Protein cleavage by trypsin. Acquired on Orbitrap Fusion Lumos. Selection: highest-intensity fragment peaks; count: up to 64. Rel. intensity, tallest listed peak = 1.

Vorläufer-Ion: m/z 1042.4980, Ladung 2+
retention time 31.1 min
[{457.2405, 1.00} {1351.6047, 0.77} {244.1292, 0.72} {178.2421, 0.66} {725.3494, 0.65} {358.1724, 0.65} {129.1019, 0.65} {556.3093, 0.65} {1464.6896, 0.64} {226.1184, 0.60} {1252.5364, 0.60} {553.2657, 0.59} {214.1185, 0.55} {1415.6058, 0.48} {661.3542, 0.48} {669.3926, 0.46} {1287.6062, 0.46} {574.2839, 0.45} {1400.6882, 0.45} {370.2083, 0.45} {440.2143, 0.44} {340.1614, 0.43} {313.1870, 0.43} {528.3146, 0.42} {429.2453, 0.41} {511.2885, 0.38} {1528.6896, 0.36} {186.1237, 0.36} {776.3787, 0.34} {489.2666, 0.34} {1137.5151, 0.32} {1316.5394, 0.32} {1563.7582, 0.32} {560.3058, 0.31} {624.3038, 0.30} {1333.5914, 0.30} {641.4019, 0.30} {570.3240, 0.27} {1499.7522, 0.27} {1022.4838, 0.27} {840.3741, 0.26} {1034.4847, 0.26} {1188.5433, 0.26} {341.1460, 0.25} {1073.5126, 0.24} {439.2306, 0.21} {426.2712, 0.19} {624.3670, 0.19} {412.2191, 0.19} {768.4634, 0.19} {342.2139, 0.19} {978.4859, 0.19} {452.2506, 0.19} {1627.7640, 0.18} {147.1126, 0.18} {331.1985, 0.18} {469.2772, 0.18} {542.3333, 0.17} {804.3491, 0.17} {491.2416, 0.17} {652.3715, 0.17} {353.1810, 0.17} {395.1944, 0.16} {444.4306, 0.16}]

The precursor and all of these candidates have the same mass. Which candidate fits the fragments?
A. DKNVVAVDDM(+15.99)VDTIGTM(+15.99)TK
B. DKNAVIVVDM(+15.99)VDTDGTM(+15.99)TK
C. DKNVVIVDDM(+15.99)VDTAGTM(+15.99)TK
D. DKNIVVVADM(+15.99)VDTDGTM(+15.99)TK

DKNVVIVDDM(+15.99)VDTAGTM(+15.99)TK, labeled C.

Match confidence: confident, 99%
Labelled peaks: b4 (457.2405), y13-CH4SO (1351.6047), b2 (244.1292), y7 (725.3494), b3 (358.1724), y1-H2O (129.1019), b5 (556.3093), y14-CH4SO (1464.6896), b2-H2O (226.1184), y12-CH4SO (1252.5364), y5 (553.2657), NV internal (214.1185), y13 (1415.6058), y7-CH4SO (661.3542), b6 (669.3926), b4-NH3 (440.2143), b3-H2O (340.1614), NVV internal (313.1870), a5 (528.3146), a4 (429.2453), y14 (1528.6896), NV-CO internal (186.1237), y8-CH4SO (776.3787), y5-CH4SO (489.2666), y11-CH4SO (1137.5151), y12 (1316.5394), y15-CH4SO (1563.7582), y6-CH4SO (560.3058), y6 (624.3038), a6 (641.4019), y10-CH4SO (1022.4838), y8 (840.3741), b3-NH3 (341.1460), b4-H2O (439.2306), NVVI internal (426.2712), b7 (768.4634), KNV internal (342.2139), y15 (1627.7640), y1 (147.1126), y3-CH4SO (331.1985), b6-NH3 (652.3715), y3 (395.1944)